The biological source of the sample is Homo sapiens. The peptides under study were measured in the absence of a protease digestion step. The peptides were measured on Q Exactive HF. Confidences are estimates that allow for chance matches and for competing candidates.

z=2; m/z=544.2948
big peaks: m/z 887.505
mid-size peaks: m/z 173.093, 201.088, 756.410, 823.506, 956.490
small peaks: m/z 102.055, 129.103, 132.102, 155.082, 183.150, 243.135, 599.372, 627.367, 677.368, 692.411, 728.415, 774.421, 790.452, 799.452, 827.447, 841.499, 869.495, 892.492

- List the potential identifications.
  AEPIRM(ox)LEI
Est. probability: 99%

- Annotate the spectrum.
  y1 = 132.102 | y5 = 677.368 | y6 = 790.452 | y7 = 887.505 | b2 = 201.088 | b7 = 827.447 | b8 = 956.490 | y2-H2O = 243.135 | y7-CH4SO = 823.506 | y7-H2O = 869.495 | b8-CH4SO = 892.492 | a2 = 173.093 | a7 = 799.452 | PIRM(ox)L internal = 627.367 | PIRM(ox)LE internal = 756.410 | imm(E) = 102.055